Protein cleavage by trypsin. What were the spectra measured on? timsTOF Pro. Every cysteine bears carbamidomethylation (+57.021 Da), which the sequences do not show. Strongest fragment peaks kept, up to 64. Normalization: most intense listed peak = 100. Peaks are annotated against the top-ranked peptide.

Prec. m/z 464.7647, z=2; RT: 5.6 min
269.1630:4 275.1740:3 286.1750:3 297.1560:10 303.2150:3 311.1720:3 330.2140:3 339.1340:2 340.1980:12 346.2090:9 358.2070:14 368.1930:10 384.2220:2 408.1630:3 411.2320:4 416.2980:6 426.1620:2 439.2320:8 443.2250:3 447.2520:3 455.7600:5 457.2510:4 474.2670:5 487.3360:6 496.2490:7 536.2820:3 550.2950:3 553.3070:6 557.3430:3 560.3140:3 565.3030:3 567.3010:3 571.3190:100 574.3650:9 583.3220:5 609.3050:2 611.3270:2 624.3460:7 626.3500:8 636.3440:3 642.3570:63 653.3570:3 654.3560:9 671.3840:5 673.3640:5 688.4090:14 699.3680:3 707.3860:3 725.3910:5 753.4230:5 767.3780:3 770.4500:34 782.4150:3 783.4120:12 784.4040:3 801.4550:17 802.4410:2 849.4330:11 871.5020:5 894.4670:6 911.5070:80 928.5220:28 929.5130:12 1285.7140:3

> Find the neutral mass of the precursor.
Subtract 1.00728 from the m/z and multiply the result by 2: 927.515 Da.

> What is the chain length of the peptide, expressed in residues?
Length: 10 residues.

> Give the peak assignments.
275.1740 (y3+), 346.2090 (y4+), 474.2670 (y5+), 571.3190 (y6+), 642.3570 (y7+), 770.4500 (y8+), 871.5020 (y9+), 358.2070 (b4+), 583.3220 (b6+), 654.3560 (b7+), 725.3910 (b8+), 782.4150 (b9+), 753.4230 (y8-NH3+), 269.1630 (b3-H2O+), 340.1980 (b4-H2O+), 565.3030 (b6-H2O+), 636.3440 (b7-H2O+), 707.3860 (b8-H2O+), 330.2140 (a4+), 455.7600 (precursor-H2O++), 928.5220 (precursor+), 297.1560 (int APQ), 368.1930 (int APQA)

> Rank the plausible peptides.
1. GTKAPQAAGK	high

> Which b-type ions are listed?
b4, b6, b7, b8 and b9.

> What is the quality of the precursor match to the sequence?
Calculated m/z 464.7642 implies an error of +1.1 ppm.

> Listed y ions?
y3, y4, y5, y6, y7, y8 and y9.

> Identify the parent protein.
Obg-like ATPase 1 (Ola1, Q9CZ30), residues 324 to 333.